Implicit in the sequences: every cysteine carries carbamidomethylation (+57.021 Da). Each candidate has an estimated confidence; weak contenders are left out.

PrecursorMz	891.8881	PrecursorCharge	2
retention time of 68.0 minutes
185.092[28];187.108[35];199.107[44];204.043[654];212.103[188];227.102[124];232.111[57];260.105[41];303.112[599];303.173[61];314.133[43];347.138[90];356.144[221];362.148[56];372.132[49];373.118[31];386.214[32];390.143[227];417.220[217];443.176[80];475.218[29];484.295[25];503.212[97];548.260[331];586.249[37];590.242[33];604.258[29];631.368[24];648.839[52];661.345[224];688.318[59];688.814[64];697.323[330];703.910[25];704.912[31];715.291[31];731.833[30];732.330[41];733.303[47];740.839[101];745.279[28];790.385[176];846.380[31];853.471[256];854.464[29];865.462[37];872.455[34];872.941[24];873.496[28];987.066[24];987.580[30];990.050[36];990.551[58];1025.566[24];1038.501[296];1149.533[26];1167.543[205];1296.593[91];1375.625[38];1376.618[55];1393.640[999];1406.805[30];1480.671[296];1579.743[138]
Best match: (carb)-CVSPEEFTEIMNQR, probability 0.99
Monoisotopic mass: 1781.7713 Da
Explained intensity: 82%
Protein match: Hydroxymethylglutaryl-CoA synthase, mitochondrial (HMGCS2, P54868)
Organism: Homo sapiens
Neutral mass: 1781.762 Da
Order not shown by the fragments: F7-T8, Q13-R14
Ion assignments: 1393.640 [y_11+], 204.043 [b_1+], 303.112 [b_2+], 548.260 [y_4+], 697.323 [y_11++], 1038.501 [y_8+], 1480.671 [y_12+], 390.143 [b_3+], 661.345 [y_5+], 356.144 [int PEE], 417.220 [y_3+], 1167.543 [y_9+], 790.385 [y_6+], 1579.743 [y_13+], 227.102 [int PE], 740.839 [y_12++], 503.212 [int PEEF], 1296.593 [y_10+], 443.176 [int SPEE], 688.814 [y_11-NH3++], 303.173 [y_2+], 688.318 [y_11-H2O++], 362.148 [a_3+], 1376.618 [y_11-NH3+], 372.132 [b_3-H2O+], 733.303 [int PEEFTE], 199.107 [int PE-CO], 314.133 [int SPE], 732.330 [y_12-NH3++], 1375.625 [y_11-H2O+], 187.108 [int VS], 731.833 [y_12-H2O++], 475.218 [int TEIM], 604.258 [int PEEFT], 185.092 [int SP], 745.279 [b_6+], 1149.533 [y_9-H2O+]

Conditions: Organism(s): Homo sapiens. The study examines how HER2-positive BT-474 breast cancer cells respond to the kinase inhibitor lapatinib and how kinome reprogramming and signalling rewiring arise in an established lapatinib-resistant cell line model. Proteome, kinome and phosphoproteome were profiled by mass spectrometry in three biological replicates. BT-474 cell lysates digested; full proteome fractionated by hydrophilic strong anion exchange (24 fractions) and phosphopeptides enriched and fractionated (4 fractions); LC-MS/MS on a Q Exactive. Recorded for this sample: strain: BT-474; material: cultured breast cancer cells; extract: full proteome, hydrophilic strong anion exchange fractionation; fraction: 14. Digestion was done with trypsin. The fragmentation method was HCD.